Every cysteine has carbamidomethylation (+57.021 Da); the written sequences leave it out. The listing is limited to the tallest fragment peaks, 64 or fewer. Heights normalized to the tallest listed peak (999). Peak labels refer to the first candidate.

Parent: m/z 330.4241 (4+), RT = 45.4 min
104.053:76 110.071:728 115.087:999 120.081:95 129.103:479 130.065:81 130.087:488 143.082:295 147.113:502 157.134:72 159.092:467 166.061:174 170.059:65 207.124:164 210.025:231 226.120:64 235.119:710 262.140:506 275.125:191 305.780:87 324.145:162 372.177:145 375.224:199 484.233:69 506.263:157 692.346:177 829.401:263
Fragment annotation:
147.113 → y1 +K
262.140 → y2 +D
375.224 → y3 +L
506.263 → y4 +M
692.346 → y5 +W
829.401 → y6 +H
129.103 → y1-H2O
130.087 → y1-NH3
157.134 → a2
115.087 → internal AA-CO
143.082 → internal AA
207.124 → internal PH-CO
235.119 → internal PH
275.125 → internal HH
324.145 → internal HW
372.177 → internal PHH
104.053 → immonium M
110.071 → immonium H
159.092 → immonium W
Putative peptide: IAAPHHWMLDK
Estimated confidence: very strong
Molecular formula: C61H91N17O14S | Precursor error: +1.6 ppm | Matched intensity: 89% | Bond coverage: 6 of 10 | Protein: 40S ribosomal protein S4 (TgIb.0120c, A0ABF7PGW4) | Residues: 12-22

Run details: Source species: Toxoplasma gondii RH. Experimental condition: strain: RH; material: tachyzoites (purified from human foreskin fibroblasts); treatment: biotin 160 µM; time: 18 h; medium: D10 medium on human foreskin fibroblasts; extract: streptavidin pull-down of biotinylated proteins, on-bead trypsin digest. Digestion protease: trypsin. The mass spectrometer was Q Exactive.